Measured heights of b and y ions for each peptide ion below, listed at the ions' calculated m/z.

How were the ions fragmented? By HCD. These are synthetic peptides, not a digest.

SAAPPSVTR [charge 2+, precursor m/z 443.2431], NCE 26
798.447=3 <y8+>
727.410=92 <y7+>
656.373=393 <y6+>
559.320=255 <y5+>
462.267=16 <y4+>
399.727=2 <y8++>
375.235=4 <y3+>
364.208=90 <y7++>
328.690=1000 <y6++>
327.166=12 <b4+>
280.164=41 <y5++>
276.167=3 <y2+>
230.114=97 <b3+>
175.119=11 <y1+>
159.076=166 <b2+>

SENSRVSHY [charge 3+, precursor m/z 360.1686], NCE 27
862.417=10 <y7+>
760.358=32 <b7+>
748.374=33 <y6+>
673.326=92 <b6+>
661.342=13 <y5+>
574.258=8 <b5+>
505.241=35 <y4+>
496.233=422 <y8++>
431.712=1000 <y7++>
406.172=51 <y3+>
374.690=135 <y6++>
337.167=4 <b6++>
331.174=11 <y5++>
319.140=77 <y2+>
287.633=6 <b5++>
217.082=131 <b2+>
182.081=145 <y1+>

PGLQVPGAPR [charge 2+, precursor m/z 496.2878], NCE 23
894.516=106 <y9+>
837.494=58 <y8+>
724.410=191 <y7+>
720.404=27 <b8+>
596.352=211 <y6+>
592.345=17 <b6+>
497.283=1000 <y5+>
495.293=486 <b5+>
419.251=33 <y8++>
400.230=23 <y4+>
396.224=208 <b4+>
362.709=4 <y7++>
343.209=4 <y3+>
272.172=35 <y2+>
268.166=118 <b3+>
175.119=4 <y1+>
155.081=85 <b2+>

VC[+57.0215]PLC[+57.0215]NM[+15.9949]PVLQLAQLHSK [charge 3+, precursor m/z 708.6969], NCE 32
1494.810=53 <y13+>
1380.767=29 <y12+>
1233.731=645 <y11+>
1200.557=26 <b10+>
1136.679=36 <y10+>
1087.473=30 <b9+>
1037.610=523 <y9+>
988.405=27 <b8+>
932.992=786 <y16++>
924.526=402 <y8+>
891.352=120 <b7+>
884.466=55 <y15++>
827.924=150 <y14++>
796.468=495 <y7+>
747.909=34 <y13++>
744.317=67 <b6+>
683.383=533 <y6+>
630.274=28 <b5+>
617.369=99 <y11++>
612.346=229 <y5+>
519.309=44 <y9++>
484.288=260 <y4+>
470.243=54 <b4+>
462.767=25 <y8++>
398.737=47 <y7++>
371.204=291 <y3+>
357.159=36 <b3+>
260.106=1000 <b2+>
234.145=146 <y2+>
147.113=129 <y1+>